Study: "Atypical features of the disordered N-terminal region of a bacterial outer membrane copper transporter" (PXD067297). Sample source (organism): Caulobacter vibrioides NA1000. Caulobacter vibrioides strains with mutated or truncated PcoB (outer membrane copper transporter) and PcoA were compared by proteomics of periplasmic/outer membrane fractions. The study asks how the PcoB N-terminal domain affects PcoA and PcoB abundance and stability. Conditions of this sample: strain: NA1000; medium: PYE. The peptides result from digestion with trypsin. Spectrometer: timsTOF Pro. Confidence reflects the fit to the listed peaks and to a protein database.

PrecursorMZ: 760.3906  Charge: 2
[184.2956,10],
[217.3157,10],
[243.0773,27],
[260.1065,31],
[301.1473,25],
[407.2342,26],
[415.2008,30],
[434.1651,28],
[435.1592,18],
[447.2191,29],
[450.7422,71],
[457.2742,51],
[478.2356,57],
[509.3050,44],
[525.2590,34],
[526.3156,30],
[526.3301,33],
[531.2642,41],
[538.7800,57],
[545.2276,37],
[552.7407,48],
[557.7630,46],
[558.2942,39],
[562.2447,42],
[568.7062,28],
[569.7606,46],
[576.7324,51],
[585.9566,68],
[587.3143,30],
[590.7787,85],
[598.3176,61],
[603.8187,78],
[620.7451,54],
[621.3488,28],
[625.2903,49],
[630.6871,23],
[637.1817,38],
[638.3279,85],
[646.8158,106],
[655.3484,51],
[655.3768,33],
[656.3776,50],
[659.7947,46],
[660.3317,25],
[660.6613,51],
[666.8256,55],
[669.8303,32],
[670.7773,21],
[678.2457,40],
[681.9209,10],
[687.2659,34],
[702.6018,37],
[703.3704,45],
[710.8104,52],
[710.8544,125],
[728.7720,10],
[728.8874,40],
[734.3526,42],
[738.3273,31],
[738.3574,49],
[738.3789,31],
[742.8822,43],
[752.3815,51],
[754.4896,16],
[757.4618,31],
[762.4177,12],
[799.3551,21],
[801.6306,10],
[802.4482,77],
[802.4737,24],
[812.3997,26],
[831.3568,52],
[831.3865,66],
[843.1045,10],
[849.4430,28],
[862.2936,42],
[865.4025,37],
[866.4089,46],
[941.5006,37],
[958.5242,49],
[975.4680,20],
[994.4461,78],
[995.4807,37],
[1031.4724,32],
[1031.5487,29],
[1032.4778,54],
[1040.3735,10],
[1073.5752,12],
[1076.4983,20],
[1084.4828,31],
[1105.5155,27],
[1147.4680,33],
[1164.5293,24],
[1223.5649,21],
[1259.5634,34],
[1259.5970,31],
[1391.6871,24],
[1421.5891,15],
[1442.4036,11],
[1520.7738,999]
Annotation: no assignments
Candidate sequences: no confident match
Neutral mass: 1518.767 Da